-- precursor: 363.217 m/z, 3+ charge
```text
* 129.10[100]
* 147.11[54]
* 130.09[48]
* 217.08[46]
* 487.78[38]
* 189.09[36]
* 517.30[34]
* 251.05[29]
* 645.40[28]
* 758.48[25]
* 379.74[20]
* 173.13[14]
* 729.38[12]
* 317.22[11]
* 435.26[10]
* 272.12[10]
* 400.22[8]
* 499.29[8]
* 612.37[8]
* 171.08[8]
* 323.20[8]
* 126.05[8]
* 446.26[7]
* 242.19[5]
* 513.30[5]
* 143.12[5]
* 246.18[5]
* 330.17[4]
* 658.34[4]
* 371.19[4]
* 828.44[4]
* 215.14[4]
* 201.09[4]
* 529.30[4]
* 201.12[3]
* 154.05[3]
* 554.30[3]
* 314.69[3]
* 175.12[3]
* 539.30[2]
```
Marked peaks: y1-H2O = 129.10 | y1-NH3 = 130.09 | y1 = 147.11 | a2 = 173.13 | int(SE-CO) = 189.09 | int(AE) = 201.09 | b2 = 201.12 | int(SE) = 217.08 | int(LK) = 242.19 | y2 = 246.18 | int(AEA) = 272.12 | y6-NH3++ = 314.69 | y3 = 317.22 | y6++ = 323.20 | b3 = 330.17 | int(AEAV) = 371.19 | y7++ = 379.74 | int(KAEA) = 400.22 | y8-H2O++ = 435.26 | y4 = 446.26 | y9++ = 487.78 | y5-H2O = 499.29 | y5 = 517.30 | y6 = 645.40 | y7 = 758.48
First choice: ISELKAEAVK - confident
Mods: none
Chemical formula: C48H86N12O16
Calculated monoisotopic mass: 1086.6285 Da
Share of listed intensity explained: 84%
Backbone bonds with an ion: 9 of 9
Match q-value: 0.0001

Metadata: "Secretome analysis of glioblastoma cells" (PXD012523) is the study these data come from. Origin (species): Homo sapiens. Recorded for this sample: strain: LN308 glioblastoma cell line; material: conditioned medium (secretome); medium: serum-free DMEM; extract: ethanol-precipitated proteins, tryptic digest. The proteins were cleaved with trypsin. Acquisition details: instrument Q Exactive, fragmentation HCD.